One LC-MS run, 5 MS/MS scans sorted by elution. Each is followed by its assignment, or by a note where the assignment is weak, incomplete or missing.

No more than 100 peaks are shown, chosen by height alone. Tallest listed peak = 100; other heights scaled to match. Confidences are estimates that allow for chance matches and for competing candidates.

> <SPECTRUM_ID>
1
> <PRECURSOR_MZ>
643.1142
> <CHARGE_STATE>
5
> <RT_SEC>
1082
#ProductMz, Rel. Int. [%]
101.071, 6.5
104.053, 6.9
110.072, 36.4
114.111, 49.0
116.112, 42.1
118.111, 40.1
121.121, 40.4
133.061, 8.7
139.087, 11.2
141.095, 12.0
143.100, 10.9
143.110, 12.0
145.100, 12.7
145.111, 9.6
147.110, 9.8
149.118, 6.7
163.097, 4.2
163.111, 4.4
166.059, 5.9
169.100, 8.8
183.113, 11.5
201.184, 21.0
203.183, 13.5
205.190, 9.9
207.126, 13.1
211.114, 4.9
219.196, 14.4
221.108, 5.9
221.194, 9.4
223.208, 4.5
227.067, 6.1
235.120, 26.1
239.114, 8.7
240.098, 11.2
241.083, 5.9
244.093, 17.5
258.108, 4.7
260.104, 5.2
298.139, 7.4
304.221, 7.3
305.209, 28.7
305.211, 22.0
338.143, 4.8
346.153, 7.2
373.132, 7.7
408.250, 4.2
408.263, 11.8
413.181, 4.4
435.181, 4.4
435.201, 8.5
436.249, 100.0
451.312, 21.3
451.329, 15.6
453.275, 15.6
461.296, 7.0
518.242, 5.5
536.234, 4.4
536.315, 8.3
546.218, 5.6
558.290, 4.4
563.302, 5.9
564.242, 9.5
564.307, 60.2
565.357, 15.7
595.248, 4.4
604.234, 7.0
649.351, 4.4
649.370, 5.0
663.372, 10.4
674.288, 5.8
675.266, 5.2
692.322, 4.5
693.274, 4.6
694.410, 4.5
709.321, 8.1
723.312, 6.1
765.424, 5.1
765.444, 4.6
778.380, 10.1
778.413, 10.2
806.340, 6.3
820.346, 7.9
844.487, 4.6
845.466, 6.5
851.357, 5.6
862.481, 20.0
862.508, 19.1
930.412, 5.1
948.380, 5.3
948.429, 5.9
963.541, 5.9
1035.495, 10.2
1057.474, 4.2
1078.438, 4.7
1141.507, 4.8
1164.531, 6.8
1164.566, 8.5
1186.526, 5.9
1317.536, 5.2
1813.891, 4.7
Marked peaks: 101.07 is immonium Q, 104.05 is immonium M, 110.07 is immonium H, 114.11 is reporter, 116.11 is reporter, 118.11 is reporter, 121.12 is reporter, 298.14 is int(PAE), 305.21 is tag ion, 338.14 is int(HAE), 373.13 is int(DQE), 408.26 is a1, 436.25 is b1, 451.31 is y1, 536.32 is a2, 564.31 is b2, 565.36 is y2, 663.37 is b3, 694.41 is y3, 765.44 is y4, 778.41 is b4, 844.49 is y5-H2O, 845.47 is y5-NH3, 862.48 is y5, 963.54 is y6, 1035.50 is b6, 1164.57 is b7, 1813.89 is y13
Rank 1: (itraq8)-MQVDQEEPHAEEQQQHTPAENK(itraq8), probability 99%

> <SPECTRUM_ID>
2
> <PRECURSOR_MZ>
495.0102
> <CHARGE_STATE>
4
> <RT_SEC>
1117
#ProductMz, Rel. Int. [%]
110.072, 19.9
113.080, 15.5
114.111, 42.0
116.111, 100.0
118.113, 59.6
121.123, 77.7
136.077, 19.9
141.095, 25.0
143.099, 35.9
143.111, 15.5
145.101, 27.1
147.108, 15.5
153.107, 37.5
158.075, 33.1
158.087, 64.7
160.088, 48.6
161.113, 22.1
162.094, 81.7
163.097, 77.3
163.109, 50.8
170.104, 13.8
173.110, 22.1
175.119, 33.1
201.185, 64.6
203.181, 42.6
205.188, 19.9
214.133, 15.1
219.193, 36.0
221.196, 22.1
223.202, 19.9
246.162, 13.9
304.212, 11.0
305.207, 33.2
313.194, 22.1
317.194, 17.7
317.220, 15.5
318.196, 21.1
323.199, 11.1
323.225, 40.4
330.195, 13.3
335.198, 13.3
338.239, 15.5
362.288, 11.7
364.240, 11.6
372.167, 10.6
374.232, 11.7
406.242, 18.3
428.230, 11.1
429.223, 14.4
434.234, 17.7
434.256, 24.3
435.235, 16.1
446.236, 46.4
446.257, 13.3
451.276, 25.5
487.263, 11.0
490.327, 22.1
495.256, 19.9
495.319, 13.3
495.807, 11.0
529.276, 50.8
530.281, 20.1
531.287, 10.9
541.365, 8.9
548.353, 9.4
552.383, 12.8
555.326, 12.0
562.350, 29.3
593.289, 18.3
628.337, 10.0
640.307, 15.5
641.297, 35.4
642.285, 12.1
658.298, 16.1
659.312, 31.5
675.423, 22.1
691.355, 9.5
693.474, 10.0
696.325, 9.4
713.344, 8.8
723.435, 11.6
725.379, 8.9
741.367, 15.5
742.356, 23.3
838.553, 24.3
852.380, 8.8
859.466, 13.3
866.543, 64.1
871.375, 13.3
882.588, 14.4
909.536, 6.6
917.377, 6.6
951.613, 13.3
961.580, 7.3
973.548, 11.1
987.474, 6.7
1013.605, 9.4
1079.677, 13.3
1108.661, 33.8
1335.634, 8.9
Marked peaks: 114.11 is reporter, 116.11 is reporter, 118.11 is reporter, 121.12 is reporter, 175.12 is y1, 317.19 is y3, 428.23 is y4-H2O, 434.26 is b1, 446.24 is y4, 490.33 is b3(2+), 529.28 is y5-CH4SO, 530.28 is y5-CH4SO isotope, 531.29 is y5-CH4SO 2nd isotope, 838.55 is a2, 866.54 is b2
Rank 1: (itraq8)-EK(itraq8)LEM(ox)EM(ox)EAAR, probability 90%

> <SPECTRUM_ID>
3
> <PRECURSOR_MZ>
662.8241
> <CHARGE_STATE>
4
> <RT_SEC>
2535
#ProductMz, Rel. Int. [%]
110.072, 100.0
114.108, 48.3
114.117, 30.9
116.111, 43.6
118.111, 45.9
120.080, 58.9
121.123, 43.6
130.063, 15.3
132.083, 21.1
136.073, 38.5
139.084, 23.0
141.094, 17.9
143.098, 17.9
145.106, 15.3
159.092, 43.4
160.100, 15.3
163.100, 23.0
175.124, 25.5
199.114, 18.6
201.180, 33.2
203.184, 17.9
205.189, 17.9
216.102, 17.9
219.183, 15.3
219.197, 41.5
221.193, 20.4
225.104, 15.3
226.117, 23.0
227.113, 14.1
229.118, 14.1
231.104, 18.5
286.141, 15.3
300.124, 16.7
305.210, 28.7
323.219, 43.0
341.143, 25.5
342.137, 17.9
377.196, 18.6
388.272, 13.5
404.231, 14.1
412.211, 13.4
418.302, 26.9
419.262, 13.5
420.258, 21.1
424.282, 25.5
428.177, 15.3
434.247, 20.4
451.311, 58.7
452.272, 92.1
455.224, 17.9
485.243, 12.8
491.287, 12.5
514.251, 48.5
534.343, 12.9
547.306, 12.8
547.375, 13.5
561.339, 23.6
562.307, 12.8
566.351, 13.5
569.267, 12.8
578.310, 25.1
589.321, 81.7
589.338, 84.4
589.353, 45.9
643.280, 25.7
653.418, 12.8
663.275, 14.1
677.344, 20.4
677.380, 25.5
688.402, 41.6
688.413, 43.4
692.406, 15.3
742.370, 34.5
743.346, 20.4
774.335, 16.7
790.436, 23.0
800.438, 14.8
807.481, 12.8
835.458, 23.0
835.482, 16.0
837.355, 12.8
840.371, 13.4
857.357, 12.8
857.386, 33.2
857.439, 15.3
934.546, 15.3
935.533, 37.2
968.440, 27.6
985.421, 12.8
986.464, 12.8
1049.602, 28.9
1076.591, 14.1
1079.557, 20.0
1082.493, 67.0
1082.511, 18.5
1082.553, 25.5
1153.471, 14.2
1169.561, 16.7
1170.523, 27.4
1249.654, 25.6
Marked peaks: 110.07 is immonium H, 114.11 is reporter, 114.12 is reporter, 116.11 is reporter, 118.11 is reporter, 121.12 is reporter, 159.09 is immonium W, 305.21 is tag ion, 341.14 is int(PQD), 377.20 is y3, 424.28 is a1, 428.18 is int(SPQD), 514.25 is y4, 561.34 is a2, 589.34 is b2, 688.41 is b3, 742.37 is y6, 807.48 is a4, 835.48 is b4, 840.37 is y7-NH3, 857.39 is y7, 934.55 is b5, 968.44 is y8-NH3, 1082.51 is y9, 1249.65 is b7
Rank 1: (itraq8)-FHVFVWETESPQDVEHMAR, probability 99%

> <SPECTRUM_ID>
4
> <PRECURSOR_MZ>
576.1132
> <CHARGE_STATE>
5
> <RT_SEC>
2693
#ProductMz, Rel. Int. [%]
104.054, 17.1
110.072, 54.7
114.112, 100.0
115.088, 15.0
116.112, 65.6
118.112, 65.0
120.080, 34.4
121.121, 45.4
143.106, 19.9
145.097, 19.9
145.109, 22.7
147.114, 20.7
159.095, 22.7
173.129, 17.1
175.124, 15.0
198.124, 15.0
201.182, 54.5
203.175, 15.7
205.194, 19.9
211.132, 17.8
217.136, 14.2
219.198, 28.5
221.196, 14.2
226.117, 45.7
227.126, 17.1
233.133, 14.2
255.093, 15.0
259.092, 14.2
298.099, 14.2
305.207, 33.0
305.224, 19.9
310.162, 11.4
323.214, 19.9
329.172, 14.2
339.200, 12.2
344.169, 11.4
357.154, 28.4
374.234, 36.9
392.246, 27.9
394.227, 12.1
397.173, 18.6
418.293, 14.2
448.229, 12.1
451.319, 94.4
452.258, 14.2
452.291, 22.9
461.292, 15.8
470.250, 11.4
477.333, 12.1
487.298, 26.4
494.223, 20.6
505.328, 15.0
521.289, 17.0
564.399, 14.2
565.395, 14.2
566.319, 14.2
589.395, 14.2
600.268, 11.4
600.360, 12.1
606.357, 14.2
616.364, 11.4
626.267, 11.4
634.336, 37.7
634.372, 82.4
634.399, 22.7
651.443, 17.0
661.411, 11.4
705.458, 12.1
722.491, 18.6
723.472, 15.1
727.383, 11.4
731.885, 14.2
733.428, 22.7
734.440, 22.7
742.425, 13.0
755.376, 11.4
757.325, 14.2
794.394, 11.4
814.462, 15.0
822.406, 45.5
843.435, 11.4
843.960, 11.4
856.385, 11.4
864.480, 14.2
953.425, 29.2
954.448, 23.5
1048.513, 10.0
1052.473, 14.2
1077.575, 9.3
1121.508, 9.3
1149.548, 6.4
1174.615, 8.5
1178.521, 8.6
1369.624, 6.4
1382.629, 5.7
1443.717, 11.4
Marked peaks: 104.05 is immonium M, 110.07 is immonium H, 114.11 is reporter, 116.11 is reporter, 118.11 is reporter, 121.12 is reporter, 392.25 is b1, 451.32 is y1, 477.33 is a2, 505.33 is b2, 564.40 is y2, 616.36 is b3-H2O, 634.37 is b3, 634.40 is y3-NH3, 651.44 is y3, 843.44 is b13(2+), 864.48 is b5
Rank 1: (itraq8)-SLEVMGATVHC(cam)PVPQMIASLK(itraq8), probability 90%

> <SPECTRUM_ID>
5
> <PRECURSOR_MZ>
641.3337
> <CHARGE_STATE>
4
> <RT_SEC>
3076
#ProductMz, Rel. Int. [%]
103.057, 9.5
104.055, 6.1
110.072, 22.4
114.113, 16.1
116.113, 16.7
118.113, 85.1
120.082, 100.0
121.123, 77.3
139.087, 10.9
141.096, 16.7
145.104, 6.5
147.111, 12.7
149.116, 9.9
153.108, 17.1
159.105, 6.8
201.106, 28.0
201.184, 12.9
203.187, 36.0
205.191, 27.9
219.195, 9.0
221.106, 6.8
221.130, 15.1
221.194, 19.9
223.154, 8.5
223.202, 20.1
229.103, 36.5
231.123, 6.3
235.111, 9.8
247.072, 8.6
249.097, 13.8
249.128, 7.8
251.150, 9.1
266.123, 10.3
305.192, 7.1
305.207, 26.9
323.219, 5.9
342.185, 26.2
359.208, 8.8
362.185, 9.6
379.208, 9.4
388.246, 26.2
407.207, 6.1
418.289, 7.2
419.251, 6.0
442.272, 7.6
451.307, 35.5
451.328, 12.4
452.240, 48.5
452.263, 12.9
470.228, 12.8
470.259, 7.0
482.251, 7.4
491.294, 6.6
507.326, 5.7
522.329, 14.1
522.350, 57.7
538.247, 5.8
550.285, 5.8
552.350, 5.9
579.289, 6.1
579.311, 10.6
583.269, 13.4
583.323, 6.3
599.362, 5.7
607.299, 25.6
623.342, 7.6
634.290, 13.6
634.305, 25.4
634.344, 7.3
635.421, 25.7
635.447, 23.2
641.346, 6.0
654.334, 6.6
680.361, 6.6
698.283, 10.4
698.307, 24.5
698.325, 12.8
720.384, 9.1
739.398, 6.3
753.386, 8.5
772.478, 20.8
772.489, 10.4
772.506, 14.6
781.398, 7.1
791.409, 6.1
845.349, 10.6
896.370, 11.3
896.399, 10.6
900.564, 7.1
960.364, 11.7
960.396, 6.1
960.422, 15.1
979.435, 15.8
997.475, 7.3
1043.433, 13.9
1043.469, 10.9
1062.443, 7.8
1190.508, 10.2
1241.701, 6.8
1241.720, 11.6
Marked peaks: 104.06 is immonium M, 110.07 is immonium H, 114.11 is reporter, 116.11 is reporter, 118.11 is reporter, 442.27 is y5-NH3(2+), 451.33 is y1, 507.33 is y6(2+), 522.35 is y2, 635.45 is y3, 641.35 is p(4+), 698.31 is b3, 772.51 is y4, 900.56 is y5, 960.42 is b5, 1043.43 is b6-H2O, 1190.51 is b7-H2O, 1241.72 is y8
Rank 1: (itraq8)-MM(ox)DFDTFLPMLQHIAK(itraq8), probability 60% / (itraq8)-M(ox)MDFDTFLPMLQHIAK(itraq8), probability 40%

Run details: In terms of species, the sample is from Felis catus. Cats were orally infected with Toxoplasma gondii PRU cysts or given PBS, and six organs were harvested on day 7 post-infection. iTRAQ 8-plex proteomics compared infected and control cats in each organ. Tissue lysed in urea/thiourea, trypsin digestion, 8-plex iTRAQ labelling, SCX into 20 fractions, nanoLC on C18, TripleTOF 5600 data-dependent acquisition. Recorded for this sample: time: 7 days post-infection. Peptides were generated by digestion with trypsin. MS used: TripleTOF 5600.